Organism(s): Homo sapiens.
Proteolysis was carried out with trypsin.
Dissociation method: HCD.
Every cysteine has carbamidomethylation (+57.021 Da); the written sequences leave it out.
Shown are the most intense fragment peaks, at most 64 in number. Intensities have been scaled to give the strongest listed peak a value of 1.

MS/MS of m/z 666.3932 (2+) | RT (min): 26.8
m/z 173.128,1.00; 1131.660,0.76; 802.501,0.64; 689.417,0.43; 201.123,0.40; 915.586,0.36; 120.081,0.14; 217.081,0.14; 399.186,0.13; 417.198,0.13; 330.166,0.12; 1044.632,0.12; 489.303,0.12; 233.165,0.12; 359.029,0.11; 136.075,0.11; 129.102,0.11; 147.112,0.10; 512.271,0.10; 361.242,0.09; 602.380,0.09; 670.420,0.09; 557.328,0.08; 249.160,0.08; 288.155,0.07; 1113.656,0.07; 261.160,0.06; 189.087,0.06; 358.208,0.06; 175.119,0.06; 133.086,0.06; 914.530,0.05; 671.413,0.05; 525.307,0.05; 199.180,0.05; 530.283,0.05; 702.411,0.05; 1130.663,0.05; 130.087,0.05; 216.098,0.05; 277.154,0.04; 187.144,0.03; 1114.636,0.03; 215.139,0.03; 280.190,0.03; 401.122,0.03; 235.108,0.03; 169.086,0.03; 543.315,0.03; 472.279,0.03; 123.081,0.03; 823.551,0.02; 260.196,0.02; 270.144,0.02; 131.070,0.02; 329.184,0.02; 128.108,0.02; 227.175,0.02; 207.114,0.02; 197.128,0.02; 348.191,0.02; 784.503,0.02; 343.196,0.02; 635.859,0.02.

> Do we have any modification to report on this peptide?
Yes, it is modified: deamidation on Q4.

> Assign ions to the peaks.
173.128 = a2 | 1131.660 = y10 | 802.501 = y7 | 689.417 = y6 | 201.123 = b2 | 915.586 = y8 | 217.081 = internal SQ[+0.9840] | 399.186 = b4-18 | 417.198 = b4 | 330.166 = internal SQ[+0.9840]I | 1044.632 = y9 | 489.303 = y4 | 129.102 = y1-18 | 147.112 = y1 | 512.271 = b5-18 | 361.242 = y3 | 602.380 = y5 | 557.328 = y10-18(2+) | 288.155 = b3 | 1113.656 = y10-18 | 189.087 = internal SQ[+0.9840]-28 | 671.413 = y6-18 | 199.180 = internal II-28 | 530.283 = b5 | 130.087 = y1-17 | 187.144 = internal TL-28 | 1114.636 = y10-17 | 215.139 = internal TL | 472.279 = y4-17 | 260.196 = y2 | 270.144 = b3-18 | 227.175 = internal II | 197.128 = internal TL-18 | 343.196 = internal LQT

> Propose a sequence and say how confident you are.
* TVSQ[+0.9840]IISLQTLK | almost certain

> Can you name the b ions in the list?
b2, b3, b4 and b5.

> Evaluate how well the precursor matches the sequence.
Error +0.8 ppm vs. calculated m/z 666.3927.